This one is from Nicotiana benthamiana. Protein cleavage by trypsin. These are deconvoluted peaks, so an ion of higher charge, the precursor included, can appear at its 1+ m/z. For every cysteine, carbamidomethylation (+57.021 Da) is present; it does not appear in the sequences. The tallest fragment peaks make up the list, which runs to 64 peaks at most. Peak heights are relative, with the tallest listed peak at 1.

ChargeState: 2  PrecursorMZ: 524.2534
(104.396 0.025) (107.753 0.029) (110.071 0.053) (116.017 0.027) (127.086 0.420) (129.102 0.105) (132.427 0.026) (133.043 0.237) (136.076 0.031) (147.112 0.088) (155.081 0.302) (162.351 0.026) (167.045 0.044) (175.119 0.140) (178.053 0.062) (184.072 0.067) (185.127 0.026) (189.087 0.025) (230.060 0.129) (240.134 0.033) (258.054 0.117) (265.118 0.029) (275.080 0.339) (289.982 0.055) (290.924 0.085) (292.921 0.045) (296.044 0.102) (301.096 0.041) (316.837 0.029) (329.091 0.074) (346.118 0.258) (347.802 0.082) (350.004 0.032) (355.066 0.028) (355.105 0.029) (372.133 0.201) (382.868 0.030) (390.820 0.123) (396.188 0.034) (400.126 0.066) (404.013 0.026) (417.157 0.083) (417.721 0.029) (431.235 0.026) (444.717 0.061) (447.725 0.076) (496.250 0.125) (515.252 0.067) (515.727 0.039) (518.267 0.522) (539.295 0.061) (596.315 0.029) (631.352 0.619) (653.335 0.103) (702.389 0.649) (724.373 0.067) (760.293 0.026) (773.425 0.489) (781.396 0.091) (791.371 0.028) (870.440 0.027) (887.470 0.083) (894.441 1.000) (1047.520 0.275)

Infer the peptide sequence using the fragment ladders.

The 2+ precursor ion, m/z 524.2534, has neutral mass 1046.492 Da.

y series | from C-terminus | start H2O + H+ (19.018):
y1 175.119: +156.101 = R
y3 431.235: +256.116 = a gap consistent with Q + Q
y4 518.267: +87.032 = S
y5 631.352: +113.085 = L/I
y6 702.389: +71.037 = A
y7 773.425: +71.036 = A
y8 887.470: +114.045 = N
End of the y ladder to MH+: 160.03 = C(+57.02)

Series: b; read from: N-terminus; start: a proton (1.007):
b2 275.080: +274.073 = a gap that could be C(+57.02) + N
b3 346.118: +71.038 = A
b4 417.157: +71.039 = A

Partial sequence: CNAALS[gap 256.116]R. Any L could be I.

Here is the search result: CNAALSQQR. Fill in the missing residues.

256.116 = QQ (calculated 256.117)
Whole peptide: calculated 1046.493 Da, measured 1046.492.

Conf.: 99%
Matched peaks: 175.12 [y1 +R], 431.24 [y3 +QQ], 518.27 [y4 +S], 631.35 [y5 +L], 702.39 [y6 +A], 773.43 [y7 +A], 887.47 [y8 +N], 275.08 [b2 +CN], 346.12 [b3 +A], 417.16 [b4 +A], 870.44 [y8-NH3], 258.05 [b2-NH3], 329.09 [b3-NH3], 400.13 [b4-NH3], 133.04 [a1], 515.25 [prec-H2O++], 185.13 [internal AL]